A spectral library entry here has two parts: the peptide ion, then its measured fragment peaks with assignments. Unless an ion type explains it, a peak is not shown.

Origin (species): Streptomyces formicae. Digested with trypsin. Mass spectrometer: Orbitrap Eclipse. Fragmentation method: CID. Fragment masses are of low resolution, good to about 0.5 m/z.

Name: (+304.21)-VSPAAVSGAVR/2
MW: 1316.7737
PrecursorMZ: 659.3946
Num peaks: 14
376.21 18 a1
404.26 65 b1
489.28 6 y5
491.26 36 b2
631.40 7 a4
650.40 55 precursor-H2O(2+)
730.43 22 y8 or b5
827.50 49 y9
829.45 17 b6
914.47 100 y10
915.41 10 y10 M+1
1044.57 13 b9
1143.62 22 b10
1144.58 6 b10 M+1
Certainty: confident

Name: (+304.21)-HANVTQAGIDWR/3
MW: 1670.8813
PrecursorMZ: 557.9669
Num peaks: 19
314.21 42 b3(2+)
361.19 100 y2
362.19 25 y2 M+1
363.68 49 b4(2+)
414.21 32 a1 or b5(2+)
442.21 11 b1
473.66 6 y8(2+)
476.17 11 y3
478.23 42 b6(2+)
513.76 68 b7(2+)
523.20 30 y9(2+)
542.15 39 b8(2+)
646.34 46 y5
656.83 84 b10(2+)
717.35 33 y6
726.41 9 b4
827.38 9 b5
845.46 19 y7
946.47 21 y8
Certainty: confident